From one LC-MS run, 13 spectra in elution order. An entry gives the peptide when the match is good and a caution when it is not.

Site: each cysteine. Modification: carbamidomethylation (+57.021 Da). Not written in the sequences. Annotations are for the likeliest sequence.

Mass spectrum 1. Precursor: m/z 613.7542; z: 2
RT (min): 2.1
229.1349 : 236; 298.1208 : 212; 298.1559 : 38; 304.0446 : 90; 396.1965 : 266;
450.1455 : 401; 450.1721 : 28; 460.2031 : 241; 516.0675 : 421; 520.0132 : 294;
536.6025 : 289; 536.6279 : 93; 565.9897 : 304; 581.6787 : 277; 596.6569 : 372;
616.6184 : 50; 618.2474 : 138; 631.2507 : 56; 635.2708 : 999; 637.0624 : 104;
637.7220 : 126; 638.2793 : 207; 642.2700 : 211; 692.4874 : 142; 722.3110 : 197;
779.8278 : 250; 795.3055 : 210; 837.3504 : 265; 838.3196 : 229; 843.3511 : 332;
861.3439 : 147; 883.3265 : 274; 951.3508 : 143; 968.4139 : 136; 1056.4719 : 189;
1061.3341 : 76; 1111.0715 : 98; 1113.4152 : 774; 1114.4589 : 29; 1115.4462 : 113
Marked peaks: [(635.2708, "y7"), (1113.4152, "y12"), (722.3110, "y8"), (951.3508, "y10-H2O"), (618.2474, "y7-NH3"), (631.2507, "b7-H2O")]
Top hit: LGSSCSGSGDSGR, probability 75%

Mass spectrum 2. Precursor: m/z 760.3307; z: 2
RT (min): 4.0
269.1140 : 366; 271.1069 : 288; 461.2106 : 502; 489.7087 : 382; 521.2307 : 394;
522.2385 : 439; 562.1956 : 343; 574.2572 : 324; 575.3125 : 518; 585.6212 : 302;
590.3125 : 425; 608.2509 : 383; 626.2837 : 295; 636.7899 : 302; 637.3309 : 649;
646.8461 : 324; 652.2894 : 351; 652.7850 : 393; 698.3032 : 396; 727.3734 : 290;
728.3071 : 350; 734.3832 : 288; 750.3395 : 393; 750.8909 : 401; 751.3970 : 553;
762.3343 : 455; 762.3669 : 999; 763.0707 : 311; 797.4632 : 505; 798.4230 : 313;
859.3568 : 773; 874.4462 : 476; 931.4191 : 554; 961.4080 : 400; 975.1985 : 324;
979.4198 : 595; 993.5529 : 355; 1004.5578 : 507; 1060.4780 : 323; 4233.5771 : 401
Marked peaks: none
Top hit: none found

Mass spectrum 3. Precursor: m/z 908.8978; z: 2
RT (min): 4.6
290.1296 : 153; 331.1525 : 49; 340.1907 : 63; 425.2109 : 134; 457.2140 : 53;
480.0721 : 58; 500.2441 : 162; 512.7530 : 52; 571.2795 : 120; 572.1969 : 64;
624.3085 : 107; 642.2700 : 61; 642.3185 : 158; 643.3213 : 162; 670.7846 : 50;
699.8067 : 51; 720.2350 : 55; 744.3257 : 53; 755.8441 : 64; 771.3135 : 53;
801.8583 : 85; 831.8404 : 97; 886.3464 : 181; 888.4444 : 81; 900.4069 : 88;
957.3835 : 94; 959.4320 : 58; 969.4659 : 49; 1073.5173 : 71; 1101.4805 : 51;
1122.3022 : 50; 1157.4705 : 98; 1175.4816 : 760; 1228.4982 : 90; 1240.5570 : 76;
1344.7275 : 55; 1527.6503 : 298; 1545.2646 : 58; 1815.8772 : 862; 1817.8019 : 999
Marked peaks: [(1175.4816, "y12"), (1527.6503, "b18"), (500.2441, "b7"), (642.3185, "b9"), (290.1296, "y3"), (571.2795, "b8"), (624.3085, "b9-H2O"), (1157.4705, "y12-H2O"), (1228.4982, "y13-H2O"), (1240.5570, "b15"), (744.3257, "y8-H2O")]
Top hit: GASAAAAAAPDNSNAASEPSS, probability 90%
Chemical formula: C71H113N23O33; Calculated mass: 1815.7871 Da; Share of listed intensity explained: 35%; Protein: Selenide, water dikinase 2 (Sephs2, P97364); Position in protein: 432-452; Residues the ladder does not order: G1-A7, P10-A15, A16-E18, P19-S21

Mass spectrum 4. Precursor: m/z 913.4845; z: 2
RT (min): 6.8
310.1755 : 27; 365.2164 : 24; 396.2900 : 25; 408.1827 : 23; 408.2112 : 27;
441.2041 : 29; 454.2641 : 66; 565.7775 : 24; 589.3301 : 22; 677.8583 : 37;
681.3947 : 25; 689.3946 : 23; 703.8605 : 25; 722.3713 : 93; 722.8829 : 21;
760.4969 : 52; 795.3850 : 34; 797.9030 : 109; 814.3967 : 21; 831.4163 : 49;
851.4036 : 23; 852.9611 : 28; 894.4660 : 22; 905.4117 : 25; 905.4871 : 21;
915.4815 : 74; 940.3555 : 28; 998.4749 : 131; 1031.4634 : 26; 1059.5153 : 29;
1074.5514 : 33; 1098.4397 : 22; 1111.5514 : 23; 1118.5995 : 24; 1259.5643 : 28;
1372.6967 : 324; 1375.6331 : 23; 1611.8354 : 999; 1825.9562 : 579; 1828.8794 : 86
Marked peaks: [(1611.8354, "y18"), (1825.9562, "prec"), (1372.6967, "y15"), (797.9030, "y18-NH3(2+)"), (722.3713, "y16(2+)"), (915.4815, "y10-NH3"), (454.2641, "b5"), (677.8583, "y15-H2O(2+)"), (365.2164, "b4-H2O"), (689.3946, "y7"), (894.4660, "b10")]
Top hit: TLPAAPASANTAATTTAPAK, probability 90%
Chemical formula: C78H132N22O28; Calculated mass: 1824.9581 Da; Share of listed intensity explained: 71%; Protein: Phosphatase and actin regulator 4 (Phactr4, Q501J7); Position in protein: 231-250; Residues the ladder does not order: T1-L2, P3-A4, P6-N10, T11-A13, T14-K20

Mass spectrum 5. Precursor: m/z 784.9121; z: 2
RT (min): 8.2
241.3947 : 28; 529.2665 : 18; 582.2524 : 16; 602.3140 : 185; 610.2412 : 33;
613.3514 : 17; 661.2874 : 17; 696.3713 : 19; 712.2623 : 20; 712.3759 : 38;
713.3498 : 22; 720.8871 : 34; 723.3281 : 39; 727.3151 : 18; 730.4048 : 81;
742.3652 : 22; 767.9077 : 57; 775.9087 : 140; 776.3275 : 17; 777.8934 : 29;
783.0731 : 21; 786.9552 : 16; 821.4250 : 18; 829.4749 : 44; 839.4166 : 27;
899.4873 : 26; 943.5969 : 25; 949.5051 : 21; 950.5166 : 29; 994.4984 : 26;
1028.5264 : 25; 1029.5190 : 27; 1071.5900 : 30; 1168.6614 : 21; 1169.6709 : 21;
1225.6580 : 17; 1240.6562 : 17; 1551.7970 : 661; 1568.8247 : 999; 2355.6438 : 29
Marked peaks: none
Top hit: unknown

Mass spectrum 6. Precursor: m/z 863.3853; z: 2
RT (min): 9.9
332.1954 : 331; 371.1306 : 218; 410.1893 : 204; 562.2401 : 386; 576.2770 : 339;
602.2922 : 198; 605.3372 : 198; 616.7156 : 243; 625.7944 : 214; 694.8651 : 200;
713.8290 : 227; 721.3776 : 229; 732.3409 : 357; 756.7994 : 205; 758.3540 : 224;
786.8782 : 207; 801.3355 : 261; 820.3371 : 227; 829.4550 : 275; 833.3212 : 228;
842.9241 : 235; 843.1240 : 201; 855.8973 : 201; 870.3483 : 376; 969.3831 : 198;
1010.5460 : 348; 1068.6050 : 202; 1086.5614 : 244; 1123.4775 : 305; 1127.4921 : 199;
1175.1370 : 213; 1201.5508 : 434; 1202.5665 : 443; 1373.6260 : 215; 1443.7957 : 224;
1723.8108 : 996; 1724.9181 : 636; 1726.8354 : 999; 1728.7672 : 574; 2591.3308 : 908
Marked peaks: [(562.2401, "y9(2+)"), (870.3483, "y6"), (1123.4775, "y9")]
Top hit: TLWSDPGVQECYDR, probability 45%

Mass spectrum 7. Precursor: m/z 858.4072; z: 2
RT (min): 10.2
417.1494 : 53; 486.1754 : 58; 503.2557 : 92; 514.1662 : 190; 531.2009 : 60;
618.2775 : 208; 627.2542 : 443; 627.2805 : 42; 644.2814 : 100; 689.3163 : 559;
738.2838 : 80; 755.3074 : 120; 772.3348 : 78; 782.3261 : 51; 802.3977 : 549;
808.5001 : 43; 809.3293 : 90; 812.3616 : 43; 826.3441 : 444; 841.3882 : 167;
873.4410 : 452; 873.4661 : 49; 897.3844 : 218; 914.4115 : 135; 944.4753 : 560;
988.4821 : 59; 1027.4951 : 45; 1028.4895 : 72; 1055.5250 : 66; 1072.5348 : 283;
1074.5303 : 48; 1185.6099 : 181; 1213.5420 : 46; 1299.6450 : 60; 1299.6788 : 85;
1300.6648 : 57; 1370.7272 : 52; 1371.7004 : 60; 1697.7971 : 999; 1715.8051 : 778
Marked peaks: [(689.3163, "y6"), (618.2775, "y5"), (841.3882, "b7"), (503.2557, "y4"), (1299.6450, "y12-NH3"), (1213.5420, "b11"), (1027.4951, "b9")]
Top hit: (-17.03)-QCQTLQVSVADAEQR, probability 30%

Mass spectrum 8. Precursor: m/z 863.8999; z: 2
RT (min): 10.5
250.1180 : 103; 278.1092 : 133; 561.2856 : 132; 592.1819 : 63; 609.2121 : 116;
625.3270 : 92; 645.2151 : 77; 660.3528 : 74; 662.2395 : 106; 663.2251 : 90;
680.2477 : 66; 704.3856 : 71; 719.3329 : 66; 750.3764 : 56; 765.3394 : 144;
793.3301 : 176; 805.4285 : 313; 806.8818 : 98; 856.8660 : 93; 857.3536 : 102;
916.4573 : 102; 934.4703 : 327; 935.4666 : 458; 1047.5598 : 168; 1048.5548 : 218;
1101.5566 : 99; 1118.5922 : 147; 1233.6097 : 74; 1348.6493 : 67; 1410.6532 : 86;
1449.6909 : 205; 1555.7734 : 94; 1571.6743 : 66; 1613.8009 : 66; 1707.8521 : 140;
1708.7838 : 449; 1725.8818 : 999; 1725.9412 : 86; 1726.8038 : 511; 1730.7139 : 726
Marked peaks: [(1726.8038, "prec"), (934.4703, "y8"), (805.4285, "y7"), (1048.5548, "y9+i"), (1449.6909, "y13"), (793.3301, "b7"), (1047.5598, "y9"), (1118.5922, "y10"), (765.3394, "a7"), (278.1092, "b2"), (609.2121, "b5"), (662.2395, "b6-H2O"), (250.1180, "a2"), (916.4573, "y8-H2O"), (1101.5566, "y10-NH3"), (806.8818, "y14(2+)"), (663.2251, "b6-NH3"), (1233.6097, "y11"), (704.3856, "y6"), (1348.6493, "y12"), (680.2477, "b6"), (592.1819, "b5-NH3")]
Top hit: NYTDDAIETDDLTIK, probability 99%
Chemical formula: C73H115N17O31; Calculated mass: 1725.7945 Da; Share of listed intensity explained: 47%; Protein: Proteasome subunit alpha type-7 (Psma7, Q9Z2U0); Position in protein: 175-189; Residues the ladder does not order: D10-K15

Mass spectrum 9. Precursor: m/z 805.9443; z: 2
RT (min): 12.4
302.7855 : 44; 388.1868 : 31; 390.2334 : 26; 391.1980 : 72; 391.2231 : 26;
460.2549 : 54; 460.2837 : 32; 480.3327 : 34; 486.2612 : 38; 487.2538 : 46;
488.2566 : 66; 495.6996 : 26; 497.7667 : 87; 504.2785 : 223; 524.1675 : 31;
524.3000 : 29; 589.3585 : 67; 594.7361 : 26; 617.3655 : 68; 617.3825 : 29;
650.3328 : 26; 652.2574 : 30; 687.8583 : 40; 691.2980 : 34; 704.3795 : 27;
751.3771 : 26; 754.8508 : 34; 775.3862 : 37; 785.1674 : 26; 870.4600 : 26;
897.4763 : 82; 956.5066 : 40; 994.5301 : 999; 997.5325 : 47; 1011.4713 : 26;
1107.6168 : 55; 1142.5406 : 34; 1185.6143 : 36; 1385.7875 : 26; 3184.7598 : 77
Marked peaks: [(994.5301, "y9"), (504.2785, "b4"), (497.7667, "y9(2+)"), (391.1980, "b3"), (617.3655, "b5"), (1107.6168, "y10"), (487.2538, "b4-NH3")]
Top hit: YQVLLSLMLSSQTK, probability 60%

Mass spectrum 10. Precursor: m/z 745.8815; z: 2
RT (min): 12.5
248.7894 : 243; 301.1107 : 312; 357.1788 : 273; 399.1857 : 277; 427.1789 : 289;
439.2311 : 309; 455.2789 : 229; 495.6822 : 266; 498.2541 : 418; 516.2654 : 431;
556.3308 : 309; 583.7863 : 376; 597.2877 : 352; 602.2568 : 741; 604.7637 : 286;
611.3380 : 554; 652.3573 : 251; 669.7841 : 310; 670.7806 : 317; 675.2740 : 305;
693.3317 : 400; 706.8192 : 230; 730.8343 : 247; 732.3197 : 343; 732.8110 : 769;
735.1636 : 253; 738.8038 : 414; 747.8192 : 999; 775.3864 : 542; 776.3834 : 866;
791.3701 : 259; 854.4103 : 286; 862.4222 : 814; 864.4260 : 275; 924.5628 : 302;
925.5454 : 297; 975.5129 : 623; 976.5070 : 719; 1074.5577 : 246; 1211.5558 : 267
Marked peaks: [(862.4222, "y7"), (975.5129, "y8"), (611.3380, "b6-H2O"), (775.3864, "y6"), (516.2654, "b5"), (498.2541, "b5-H2O"), (399.1857, "b4-H2O"), (1074.5577, "y9")]
Top hit: LSESVLSPPCFVR, probability 90%
Chemical formula: C66H107N17O20S; Calculated mass: 1489.7599 Da; Share of listed intensity explained: 24%; Protein: Ubiquitin carboxyl-terminal hydrolase 7 (Usp7, Q6A4J8); Position in protein: 82-94; Residues the ladder does not order: L1-S4, P8-R13

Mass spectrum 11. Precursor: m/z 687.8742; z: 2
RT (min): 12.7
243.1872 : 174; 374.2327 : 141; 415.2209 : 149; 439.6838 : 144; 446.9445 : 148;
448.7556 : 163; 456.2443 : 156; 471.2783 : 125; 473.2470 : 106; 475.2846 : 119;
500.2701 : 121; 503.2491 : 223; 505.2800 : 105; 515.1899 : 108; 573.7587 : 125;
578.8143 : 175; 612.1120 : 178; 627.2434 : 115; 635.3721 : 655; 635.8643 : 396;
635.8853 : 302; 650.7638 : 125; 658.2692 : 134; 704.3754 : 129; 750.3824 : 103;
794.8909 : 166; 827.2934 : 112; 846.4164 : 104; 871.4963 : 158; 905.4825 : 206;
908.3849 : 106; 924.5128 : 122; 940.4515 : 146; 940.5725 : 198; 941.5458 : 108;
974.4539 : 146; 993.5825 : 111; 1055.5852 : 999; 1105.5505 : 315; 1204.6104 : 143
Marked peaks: none
Top hit: no confident match

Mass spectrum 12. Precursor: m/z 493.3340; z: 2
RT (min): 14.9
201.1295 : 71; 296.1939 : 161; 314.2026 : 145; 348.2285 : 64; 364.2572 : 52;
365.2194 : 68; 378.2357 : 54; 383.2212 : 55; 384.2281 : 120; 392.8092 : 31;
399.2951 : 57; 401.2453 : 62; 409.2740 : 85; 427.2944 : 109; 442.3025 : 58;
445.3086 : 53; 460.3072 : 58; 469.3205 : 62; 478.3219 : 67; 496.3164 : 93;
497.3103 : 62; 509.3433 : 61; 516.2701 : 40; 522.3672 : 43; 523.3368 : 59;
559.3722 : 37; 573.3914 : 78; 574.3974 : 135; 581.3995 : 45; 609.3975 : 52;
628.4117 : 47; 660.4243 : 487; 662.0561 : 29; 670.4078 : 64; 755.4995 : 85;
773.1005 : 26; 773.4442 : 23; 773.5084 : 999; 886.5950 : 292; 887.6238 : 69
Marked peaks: [(773.5084, "y7"), (660.4243, "y6"), (886.5950, "y8"), (296.1939, "internal LLS-H2O"), (314.2026, "internal LLS"), (755.4995, "y7-H2O"), (573.3914, "y5"), (442.3025, "y4-H2O"), (460.3072, "y4")]
Top hit: VLLSLLSIK, probability 95%
Chemical formula: C47H88N10O12; Calculated mass: 984.6583 Da; Share of listed intensity explained: 55%; Protein: DDB1- and CUL4-associated factor 1 (Dcaf1, Q80TR8); Position in protein: 736-744; Residues the ladder does not order: L6-K9

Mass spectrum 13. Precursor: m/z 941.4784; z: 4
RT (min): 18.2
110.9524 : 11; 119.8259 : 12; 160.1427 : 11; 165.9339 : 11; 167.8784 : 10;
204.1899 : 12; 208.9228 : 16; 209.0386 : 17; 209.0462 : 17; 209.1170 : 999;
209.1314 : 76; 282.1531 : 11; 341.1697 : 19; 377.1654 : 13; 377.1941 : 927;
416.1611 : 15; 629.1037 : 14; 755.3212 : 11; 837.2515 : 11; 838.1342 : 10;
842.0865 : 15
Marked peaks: none
Top hit: unassigned

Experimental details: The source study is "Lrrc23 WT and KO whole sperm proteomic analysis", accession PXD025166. This one is from Mus musculus. Sample details: material: sperm; genotype: Lrrc23 knockout; extract: urea lysate, trypsin digest. The proteins were cleaved with trypsin. The spectra were recorded on timsTOF Pro.